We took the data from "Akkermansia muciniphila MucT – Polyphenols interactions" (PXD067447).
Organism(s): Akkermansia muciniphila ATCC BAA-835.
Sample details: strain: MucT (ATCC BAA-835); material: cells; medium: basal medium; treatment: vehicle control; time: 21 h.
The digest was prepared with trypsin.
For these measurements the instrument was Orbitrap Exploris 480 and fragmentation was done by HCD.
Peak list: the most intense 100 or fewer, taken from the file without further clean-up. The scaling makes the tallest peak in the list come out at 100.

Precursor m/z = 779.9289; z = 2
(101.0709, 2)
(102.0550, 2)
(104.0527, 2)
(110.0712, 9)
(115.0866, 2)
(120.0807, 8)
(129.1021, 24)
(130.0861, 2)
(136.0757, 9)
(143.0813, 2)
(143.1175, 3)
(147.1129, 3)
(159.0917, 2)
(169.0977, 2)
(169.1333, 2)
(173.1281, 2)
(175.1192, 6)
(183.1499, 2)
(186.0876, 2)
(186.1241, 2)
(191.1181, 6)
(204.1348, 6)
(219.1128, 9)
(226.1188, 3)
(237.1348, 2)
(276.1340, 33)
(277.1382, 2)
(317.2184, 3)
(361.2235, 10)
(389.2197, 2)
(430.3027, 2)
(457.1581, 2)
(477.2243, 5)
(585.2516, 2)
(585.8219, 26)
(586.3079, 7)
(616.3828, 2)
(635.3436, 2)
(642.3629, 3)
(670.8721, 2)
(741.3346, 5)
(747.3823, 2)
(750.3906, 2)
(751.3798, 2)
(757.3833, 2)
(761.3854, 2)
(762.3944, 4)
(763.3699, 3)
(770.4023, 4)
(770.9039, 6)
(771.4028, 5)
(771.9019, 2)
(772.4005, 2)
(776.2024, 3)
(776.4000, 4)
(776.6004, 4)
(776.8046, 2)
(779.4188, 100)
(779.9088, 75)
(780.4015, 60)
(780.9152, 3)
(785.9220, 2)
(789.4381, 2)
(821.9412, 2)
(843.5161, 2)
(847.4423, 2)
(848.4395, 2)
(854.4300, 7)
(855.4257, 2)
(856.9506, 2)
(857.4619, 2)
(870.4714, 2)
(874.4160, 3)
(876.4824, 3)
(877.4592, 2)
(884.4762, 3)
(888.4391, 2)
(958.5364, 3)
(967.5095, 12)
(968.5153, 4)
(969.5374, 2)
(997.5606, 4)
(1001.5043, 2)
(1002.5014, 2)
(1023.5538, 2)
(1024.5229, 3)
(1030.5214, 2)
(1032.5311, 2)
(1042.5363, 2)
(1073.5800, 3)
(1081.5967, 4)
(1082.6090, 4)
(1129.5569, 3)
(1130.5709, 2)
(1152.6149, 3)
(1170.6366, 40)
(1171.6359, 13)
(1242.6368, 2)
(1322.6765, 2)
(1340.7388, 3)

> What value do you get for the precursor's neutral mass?
Take the m/z, subtract 1.00728, multiply what remains by 2, and you get 1557.843 Da.

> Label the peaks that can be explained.
147.1129 y1 +K, 204.1348 y2 +G, 317.2184 y3 +I, 430.3027 y4 +L, 1073.5800 y10, 1170.6366 y11 +P, 585.8219 y11++, 642.3629 y12++ +L, 1340.7388 y13 +G, 670.8721 y13++, 219.1128 b2 +AF, 276.1340 b3 +G, 389.2197 b4 +L, 1129.5569 b11, 1242.6368 b12 +L, 129.1021 y1-H2O, 130.0861 y1-NH3, 186.1241 y2-H2O, 191.1181 a2, 361.2235 a4, 457.1581 PDDE internal, 585.2516 PDDEK internal, 102.0550 imm. E, 120.0807 imm. F, 277.1382 b3 13C, 1171.6359 y11 13C

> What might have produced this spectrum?
#1 AFGLPDDEKGVLIGK: confident, 99%

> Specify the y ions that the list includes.
y1, y2, y3, y4, y10, y11, y12 and y13.

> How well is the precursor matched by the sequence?
A theoretical m/z of 779.9274 puts the error at +1.9 ppm.

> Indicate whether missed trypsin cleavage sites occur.
1: after K9.